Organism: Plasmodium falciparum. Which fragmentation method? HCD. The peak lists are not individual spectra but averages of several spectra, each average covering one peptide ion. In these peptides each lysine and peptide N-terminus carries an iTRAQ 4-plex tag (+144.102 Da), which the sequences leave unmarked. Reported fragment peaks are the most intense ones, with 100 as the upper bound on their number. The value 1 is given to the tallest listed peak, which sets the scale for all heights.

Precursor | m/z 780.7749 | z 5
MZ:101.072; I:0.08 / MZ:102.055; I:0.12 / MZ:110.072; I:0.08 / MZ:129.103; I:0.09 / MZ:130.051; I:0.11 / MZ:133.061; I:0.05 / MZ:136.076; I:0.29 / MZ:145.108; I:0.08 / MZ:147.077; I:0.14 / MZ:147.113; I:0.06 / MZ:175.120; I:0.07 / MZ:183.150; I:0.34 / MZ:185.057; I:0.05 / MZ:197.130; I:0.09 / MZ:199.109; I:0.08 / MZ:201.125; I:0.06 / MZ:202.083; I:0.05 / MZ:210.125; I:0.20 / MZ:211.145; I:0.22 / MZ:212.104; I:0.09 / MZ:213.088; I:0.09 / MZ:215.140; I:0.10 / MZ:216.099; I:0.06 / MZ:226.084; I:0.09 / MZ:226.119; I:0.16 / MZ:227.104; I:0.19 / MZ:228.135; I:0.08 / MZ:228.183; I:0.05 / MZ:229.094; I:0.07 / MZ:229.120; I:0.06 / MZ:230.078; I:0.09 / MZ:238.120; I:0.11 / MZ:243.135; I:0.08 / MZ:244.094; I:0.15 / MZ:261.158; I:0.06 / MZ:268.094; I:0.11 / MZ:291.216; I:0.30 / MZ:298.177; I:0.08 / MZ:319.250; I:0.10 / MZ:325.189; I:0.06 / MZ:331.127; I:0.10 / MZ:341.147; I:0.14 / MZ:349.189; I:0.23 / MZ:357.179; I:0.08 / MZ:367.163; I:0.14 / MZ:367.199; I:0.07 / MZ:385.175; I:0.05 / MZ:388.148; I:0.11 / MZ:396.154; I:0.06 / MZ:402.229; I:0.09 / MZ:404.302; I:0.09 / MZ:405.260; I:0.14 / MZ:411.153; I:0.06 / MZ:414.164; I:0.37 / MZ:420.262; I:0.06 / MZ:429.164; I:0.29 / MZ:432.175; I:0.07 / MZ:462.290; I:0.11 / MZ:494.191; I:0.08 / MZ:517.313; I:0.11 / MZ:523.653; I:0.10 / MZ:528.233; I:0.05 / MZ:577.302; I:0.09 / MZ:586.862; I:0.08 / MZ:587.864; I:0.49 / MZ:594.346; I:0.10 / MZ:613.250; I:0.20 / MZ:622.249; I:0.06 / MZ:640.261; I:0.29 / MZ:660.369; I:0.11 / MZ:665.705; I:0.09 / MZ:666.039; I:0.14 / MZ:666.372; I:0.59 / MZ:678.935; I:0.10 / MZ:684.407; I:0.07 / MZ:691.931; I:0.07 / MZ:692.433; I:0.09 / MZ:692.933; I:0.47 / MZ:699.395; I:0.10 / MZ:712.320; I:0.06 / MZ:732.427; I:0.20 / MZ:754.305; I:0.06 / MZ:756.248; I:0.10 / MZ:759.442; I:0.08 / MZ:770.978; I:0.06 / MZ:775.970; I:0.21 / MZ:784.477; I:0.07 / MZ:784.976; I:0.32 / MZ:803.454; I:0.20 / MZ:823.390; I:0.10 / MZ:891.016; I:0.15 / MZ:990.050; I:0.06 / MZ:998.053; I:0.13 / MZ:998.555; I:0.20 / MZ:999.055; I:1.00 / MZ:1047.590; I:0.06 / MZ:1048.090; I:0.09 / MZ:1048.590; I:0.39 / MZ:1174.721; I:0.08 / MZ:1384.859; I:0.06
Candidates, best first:
* KSPSDVKPLPSPDTDVPLSS[+79.9663]VEIENPETS[+79.9663]DQ [unlikely, 35%]
* KSPSDVKPLPSPDTDVPLS[+79.9663]SVEIENPETS[+79.9663]DQ [unlikely, 35%]
* KSPSDVKPLPSPDTDVPLSS[+79.9663]VEIENPET[+79.9663]SDQ [unlikely, 10%]
* KSPSDVKPLPSPDTDVPLS[+79.9663]SVEIENPET[+79.9663]SDQ [unlikely, 10%]
The peaks do not settle the modification site.
Fragment assignments under the best match: 147.077: y1, 756.248: y6, 803.454: b5, 402.229: b5 2+, 1174.721: b7, 587.864: b7 2+, 1384.859: b9, 692.933: b9 2+, 462.290: b9 3+, 784.976: b11 2+, 523.653: b11 3+, 891.016: b13 2+, 594.346: b13 3+, 999.055: b15 2+, 666.372: b15 3+, 1048.590: b16 2+, 699.395: b16 3+, 130.051: y1-NH3, 244.094: y2-H2O, 331.127: y3-H3PO4, 432.175: y4-H3PO4, 775.970: b11-H2O 2+, 990.050: b15-H2O 2+, 298.177: int LPS, 341.147: int ENP, 357.179: int IEN, 429.164: int PDTD, 528.233: int PDTDV, 613.250: int PSPDTD, 101.072: Imm-Q, 102.055: Imm-E, 145.108: intact tag